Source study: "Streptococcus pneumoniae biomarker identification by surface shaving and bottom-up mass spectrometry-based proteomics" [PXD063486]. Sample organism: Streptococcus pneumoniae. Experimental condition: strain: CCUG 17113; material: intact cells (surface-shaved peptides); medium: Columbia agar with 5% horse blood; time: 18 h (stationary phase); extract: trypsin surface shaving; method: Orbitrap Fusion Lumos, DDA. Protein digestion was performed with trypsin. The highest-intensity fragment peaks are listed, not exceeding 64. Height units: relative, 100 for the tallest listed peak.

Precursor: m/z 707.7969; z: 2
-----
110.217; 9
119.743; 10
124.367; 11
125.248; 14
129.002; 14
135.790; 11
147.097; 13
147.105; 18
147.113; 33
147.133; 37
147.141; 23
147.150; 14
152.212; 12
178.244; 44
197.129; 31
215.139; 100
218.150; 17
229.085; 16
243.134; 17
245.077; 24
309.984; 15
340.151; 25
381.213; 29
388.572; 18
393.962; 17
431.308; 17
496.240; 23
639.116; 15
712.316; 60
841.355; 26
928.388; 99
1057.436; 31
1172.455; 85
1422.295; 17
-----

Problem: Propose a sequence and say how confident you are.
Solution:
1. EIDESESEDYAK - very strong, 99%

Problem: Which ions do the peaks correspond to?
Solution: 215.139 = a2 | 928.388 = y8 | 1172.455 = y10 | 712.316 = y6 | 147.113 = y1 | 1057.436 = y9 | 381.213 = y3 | 841.355 = y7 | 340.151 = b3-H2O | 245.077 = int. DE | 496.240 = y4 | 218.150 = y2 | 243.134 = b2

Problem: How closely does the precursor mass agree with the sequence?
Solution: Computed m/z 707.7965, giving +0.6 ppm error.